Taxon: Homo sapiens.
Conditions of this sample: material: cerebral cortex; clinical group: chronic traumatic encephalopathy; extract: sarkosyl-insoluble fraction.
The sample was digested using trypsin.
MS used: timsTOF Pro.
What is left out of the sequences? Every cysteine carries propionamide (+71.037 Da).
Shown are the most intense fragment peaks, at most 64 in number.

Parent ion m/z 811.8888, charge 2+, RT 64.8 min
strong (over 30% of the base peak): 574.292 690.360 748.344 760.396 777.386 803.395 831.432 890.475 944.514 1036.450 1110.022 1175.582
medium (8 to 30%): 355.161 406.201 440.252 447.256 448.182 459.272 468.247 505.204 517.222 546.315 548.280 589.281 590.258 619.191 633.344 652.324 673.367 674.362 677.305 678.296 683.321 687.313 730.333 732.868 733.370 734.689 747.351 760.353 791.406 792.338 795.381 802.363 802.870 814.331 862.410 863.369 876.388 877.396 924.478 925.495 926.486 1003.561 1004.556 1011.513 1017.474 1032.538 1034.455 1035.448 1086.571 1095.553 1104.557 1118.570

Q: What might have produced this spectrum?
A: DGFQGCLASVDLNGR (secure)

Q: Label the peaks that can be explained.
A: y_4 459.272, y_5 574.292, y_6 673.367, y_7 760.396, y_8 831.432, y_9 944.514, y_10 1118.570, y_11 1175.582, y_12^2+ 652.324, b_4 448.182, b_5 505.204, b_7 792.338, b_8 863.369, prec-H2O^2+ 802.870

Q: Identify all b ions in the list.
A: b4, b5, b7 and b8.